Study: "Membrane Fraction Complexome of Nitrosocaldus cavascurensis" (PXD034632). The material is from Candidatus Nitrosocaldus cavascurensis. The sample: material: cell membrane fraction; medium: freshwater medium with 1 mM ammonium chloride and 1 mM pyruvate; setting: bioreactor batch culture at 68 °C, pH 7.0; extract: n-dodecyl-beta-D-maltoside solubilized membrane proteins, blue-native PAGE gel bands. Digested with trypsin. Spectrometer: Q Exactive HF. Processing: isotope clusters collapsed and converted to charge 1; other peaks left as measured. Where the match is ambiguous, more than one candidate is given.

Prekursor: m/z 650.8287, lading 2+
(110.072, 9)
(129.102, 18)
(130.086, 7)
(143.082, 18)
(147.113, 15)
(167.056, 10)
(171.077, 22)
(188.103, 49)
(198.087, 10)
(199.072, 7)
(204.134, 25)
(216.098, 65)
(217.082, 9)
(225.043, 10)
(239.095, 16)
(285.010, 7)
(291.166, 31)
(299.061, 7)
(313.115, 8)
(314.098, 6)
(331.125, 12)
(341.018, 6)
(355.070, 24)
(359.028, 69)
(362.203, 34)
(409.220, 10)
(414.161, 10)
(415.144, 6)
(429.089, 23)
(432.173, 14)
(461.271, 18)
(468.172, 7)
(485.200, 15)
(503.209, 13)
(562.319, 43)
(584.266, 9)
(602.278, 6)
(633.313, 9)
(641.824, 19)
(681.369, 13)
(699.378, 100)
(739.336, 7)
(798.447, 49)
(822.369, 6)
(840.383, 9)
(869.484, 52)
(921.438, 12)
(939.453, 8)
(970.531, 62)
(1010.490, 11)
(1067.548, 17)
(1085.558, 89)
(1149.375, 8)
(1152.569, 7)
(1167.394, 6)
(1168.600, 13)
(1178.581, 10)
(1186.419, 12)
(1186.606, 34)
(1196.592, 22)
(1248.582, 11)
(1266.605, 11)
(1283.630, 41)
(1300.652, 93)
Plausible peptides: {"NTDTAVHTVASGK": "99%"}
Modifications: none; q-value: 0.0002; Neutral mass: 1299.643 Da; Residues the ladder does not order: none
Annotation:
110.072  H immonium
129.102  y1-H2O
130.086  y1-NH3
147.113  y1
188.103  a2
198.087  b2-H2O
199.072  b2-NH3
204.134  y2
216.098  b2
217.082  internal TD
291.166  y3
313.115  b3-H2O
314.098  b3-NH3
331.125  b3
362.203  y4
409.220  internal TAVH
414.161  b4-H2O
415.144  b4-NH3
432.173  b4
461.271  y5
485.200  b5-H2O
503.209  b5
562.319  y6
584.266  b6-H2O
602.278  b6
641.824  p-H2O 2+
681.369  y7-H2O
699.378  y7
739.336  b7
798.447  y8
822.369  b8-H2O
840.383  b8
869.484  y9
921.438  b9-H2O
939.453  b9
970.531  y10
1010.490  b10
1067.548  y11-H2O
1085.558  y11
1168.600  y12-H2O
1186.606  y12
1300.652  p